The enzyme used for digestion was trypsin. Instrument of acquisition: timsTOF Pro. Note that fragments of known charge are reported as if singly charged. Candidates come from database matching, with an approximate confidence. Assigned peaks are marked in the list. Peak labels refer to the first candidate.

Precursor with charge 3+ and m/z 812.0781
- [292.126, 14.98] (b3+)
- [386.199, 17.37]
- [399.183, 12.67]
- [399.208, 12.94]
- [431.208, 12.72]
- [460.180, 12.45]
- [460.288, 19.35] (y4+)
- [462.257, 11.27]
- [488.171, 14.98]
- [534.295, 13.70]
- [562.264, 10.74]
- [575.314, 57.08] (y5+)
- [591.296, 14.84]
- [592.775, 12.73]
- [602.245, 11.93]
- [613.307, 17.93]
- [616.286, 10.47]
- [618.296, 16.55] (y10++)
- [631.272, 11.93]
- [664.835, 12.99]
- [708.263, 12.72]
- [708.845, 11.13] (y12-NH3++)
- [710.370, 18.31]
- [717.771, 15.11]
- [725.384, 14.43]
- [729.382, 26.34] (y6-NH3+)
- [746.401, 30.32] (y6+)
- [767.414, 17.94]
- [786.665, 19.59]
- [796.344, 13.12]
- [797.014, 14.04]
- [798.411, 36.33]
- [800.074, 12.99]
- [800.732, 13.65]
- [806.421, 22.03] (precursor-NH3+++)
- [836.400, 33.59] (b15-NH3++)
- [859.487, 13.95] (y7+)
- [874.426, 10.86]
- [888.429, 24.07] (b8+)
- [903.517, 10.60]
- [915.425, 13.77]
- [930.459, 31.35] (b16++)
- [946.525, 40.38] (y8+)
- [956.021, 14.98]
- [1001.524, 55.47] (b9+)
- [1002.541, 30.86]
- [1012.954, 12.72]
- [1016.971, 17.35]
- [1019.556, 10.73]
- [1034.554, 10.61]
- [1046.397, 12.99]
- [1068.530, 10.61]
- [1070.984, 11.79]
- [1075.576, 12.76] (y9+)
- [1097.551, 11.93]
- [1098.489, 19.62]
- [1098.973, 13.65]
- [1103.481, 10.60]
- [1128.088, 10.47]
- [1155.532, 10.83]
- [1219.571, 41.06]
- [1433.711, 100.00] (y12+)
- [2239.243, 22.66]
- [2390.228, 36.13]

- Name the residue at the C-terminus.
  Arginine, i.e. R.

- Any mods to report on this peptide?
  Yes, report carbamidomethylation on C12 and carbamylation on K16.

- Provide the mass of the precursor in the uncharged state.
  2433.212 Da, which is the difference m/z − 1.00728 multiplied by 3.

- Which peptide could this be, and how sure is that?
  YAGLKPEELPTC[Carbamidomethyl]ESLK[Carbamyl]DTIAR (0.90)